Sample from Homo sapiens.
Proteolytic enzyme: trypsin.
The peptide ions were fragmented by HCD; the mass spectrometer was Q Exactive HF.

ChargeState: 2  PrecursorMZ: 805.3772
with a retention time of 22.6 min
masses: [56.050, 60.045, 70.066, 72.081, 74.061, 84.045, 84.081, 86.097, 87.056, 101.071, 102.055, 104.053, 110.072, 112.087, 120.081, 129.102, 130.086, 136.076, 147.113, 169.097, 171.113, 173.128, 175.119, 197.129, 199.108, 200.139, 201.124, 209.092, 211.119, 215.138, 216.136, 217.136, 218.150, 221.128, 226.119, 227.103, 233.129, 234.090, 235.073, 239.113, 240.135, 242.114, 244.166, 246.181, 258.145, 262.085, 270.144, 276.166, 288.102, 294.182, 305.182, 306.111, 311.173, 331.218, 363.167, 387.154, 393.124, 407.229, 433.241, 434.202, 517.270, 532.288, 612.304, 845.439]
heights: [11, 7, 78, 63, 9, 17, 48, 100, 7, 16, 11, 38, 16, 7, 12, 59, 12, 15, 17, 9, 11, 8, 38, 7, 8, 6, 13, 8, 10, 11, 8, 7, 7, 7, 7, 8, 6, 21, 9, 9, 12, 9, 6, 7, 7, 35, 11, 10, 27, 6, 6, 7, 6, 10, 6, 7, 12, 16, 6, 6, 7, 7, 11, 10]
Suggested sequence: SC[+71.0371]MLTGTPESVQSAK, probability 0.99
Modifications: propionamide on C2
Formula: C65H112N18O25S2
Calculated monoisotopic mass: 1608.7487 Da
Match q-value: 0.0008
Source protein: Far upstream element-binding protein 1 (FUBP1, Q96AE4)
Position in protein: 147-161
Species: Homo sapiens
Measured neutral mass: 1608.740 Da
Order not shown by the fragments: S1-C2, L4-T7, P8-V11
Peak annotations:
a1: 60.045
imm P: 70.066
imm V: 72.081
imm T: 74.061
imm E-H2O: 84.045
imm K-NH3: 84.081
imm L/I: 86.097
imm Q: 101.071
imm E: 102.055
imm M: 104.053
y1-H2O: 129.102
y1-NH3: 130.086
y1: 147.113
int(TP-CO): 171.113
int(LT-H2O): 197.129
int(TP): 199.108
y2-H2O: 200.139
y2-NH3: 201.124
int(PE-H2O): 209.092
int(LT): 215.138
y2: 218.150
int(PE): 227.103
a2: 234.090
b2: 262.085
y3: 305.182
b3: 393.124
y4: 433.241
y8: 845.439